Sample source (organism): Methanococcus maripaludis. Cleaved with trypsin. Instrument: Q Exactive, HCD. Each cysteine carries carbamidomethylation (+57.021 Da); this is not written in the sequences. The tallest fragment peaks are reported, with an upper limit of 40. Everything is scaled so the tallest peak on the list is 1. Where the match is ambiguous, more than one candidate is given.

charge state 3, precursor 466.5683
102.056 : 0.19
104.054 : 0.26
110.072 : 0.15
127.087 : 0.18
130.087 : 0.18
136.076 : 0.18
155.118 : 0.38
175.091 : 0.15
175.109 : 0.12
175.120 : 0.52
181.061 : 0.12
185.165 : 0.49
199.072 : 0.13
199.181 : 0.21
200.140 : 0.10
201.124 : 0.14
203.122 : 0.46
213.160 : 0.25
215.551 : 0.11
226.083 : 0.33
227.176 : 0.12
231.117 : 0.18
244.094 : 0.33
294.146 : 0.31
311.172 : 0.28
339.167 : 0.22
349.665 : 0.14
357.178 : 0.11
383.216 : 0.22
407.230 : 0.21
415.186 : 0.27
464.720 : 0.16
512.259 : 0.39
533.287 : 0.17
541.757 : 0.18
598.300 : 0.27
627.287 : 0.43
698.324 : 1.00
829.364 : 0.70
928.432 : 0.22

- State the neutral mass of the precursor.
  Applying (m/z − 1.00728) × 3 yields 1396.683 Da.

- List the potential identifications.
  1) ENIIVMADEAHR [0.99]

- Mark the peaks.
  - a1, 102.06
- M immonium, 104.05
- H immonium, 110.07
- y1, 175.12
- internal-IV-CO, 185.17
- internal-II-CO, 199.18
- internal-VM-CO, 203.12
- internal-IV, 213.16
- b2-H2O, 226.08
- internal-II, 227.18
- internal-VM, 231.12
- b2, 244.09
- b3-H2O, 339.17
- y6²⁺, 349.67
- b3, 357.18
- y3, 383.22
- y7²⁺, 415.19
- y8²⁺, 464.72
- y4, 512.26
- y5, 627.29
- y6, 698.32
- y7, 829.36
- y8, 928.43

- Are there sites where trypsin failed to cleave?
  Count: 0.